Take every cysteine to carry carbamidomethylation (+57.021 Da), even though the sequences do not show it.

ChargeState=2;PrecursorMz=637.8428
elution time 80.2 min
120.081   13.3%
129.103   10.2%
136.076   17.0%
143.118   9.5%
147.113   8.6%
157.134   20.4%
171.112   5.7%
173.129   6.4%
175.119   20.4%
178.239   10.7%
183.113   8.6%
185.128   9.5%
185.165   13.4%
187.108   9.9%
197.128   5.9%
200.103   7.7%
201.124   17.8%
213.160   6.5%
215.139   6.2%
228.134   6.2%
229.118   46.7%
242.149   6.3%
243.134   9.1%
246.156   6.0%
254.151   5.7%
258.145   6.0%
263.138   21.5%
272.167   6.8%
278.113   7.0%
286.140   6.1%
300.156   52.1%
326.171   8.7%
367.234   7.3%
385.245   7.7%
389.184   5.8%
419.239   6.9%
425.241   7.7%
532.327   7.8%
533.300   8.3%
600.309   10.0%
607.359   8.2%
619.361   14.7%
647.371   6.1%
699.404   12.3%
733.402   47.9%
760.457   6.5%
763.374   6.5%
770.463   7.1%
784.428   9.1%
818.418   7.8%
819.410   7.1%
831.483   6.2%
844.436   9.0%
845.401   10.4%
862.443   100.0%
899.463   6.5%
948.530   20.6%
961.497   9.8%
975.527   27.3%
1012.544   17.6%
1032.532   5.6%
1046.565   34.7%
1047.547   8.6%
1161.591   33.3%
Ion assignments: 263.138 y2+ +PF, 419.239 y3+ +R, 532.327 y4+ +L, 619.361 y5+ +S, 733.402 y6+ +N, 862.443 y7+ +E, 975.527 y8+ +I, 1046.565 y9+ +A, 1161.591 y10+ +D, 229.118 b2+ +ID, 300.156 b3+ +A, 1012.544 b9+, 844.436 y7-H2O+, 201.124 a2+, 157.134 int(AI-CO), 185.128 int(AI), 215.139 int(IE-CO), 243.134 int(IE), 120.081 immonium F
Rank 1: IDAIENSLRPF (99%)
Formula: C57H91N15O18 | Calculated mass: 1273.6667 Da | Precursor mass error: +3.4 ppm | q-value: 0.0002 | Measured neutral mass: 1273.671 Da

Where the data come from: The sample derives from Moorella thermoacetica ATCC 39073. Sample details: strain: ATCC 39073. Proteins were proteolysed with trypsin. Instrument used: Orbitrap Fusion Lumos. Fragmentation used: HCD.